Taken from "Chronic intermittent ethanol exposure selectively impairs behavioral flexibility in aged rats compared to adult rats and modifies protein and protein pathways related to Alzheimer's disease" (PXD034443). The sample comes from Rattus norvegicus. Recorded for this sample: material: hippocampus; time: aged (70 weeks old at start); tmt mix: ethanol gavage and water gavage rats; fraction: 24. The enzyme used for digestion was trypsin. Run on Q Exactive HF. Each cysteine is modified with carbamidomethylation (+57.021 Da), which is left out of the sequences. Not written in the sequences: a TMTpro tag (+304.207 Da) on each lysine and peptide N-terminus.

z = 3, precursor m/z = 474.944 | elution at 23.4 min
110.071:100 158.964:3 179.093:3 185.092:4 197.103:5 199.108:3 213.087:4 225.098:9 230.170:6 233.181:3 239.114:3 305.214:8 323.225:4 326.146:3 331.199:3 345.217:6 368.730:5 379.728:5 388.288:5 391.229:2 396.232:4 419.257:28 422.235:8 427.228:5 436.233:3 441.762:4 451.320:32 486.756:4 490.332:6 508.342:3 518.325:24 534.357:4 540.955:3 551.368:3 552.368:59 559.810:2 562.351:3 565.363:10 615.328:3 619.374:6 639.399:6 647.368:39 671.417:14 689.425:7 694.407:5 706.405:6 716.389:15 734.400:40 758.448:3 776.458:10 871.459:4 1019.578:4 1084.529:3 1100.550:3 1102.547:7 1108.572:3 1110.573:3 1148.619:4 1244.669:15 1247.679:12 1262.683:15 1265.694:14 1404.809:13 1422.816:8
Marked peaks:
  110.071 immonium H
  197.103 internal-SH-CO
  225.098 internal-SH
  239.114 internal-HT
  305.214 tag ion
  326.146 internal-SHT
  345.217 y3++
  379.728 y4-H2O++
  419.257 b1
  427.228 b5-H2O++
  436.233 b5++
  451.320 y1
  486.756 b6++
  490.332 a2
  518.325 b2
  534.357 y2-H2O
  552.368 y2
  619.374 a3
  647.368 b3
  671.417 y3-H2O
  689.425 y3
  706.405 a4
  716.389 b4-H2O
  734.400 b4
  758.448 y4-H2O
  776.458 y4
  871.459 b5
  1422.816 precursor
Top candidate: NVESHTK
How sure: 99%
Mods: only the fixed ones
Elemental formula: C49[13C]14H105N13[15N]4O19
Matched intensity: 70%
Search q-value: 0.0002
Observed mass: 1421.810 Da
Order not shown by the fragments: none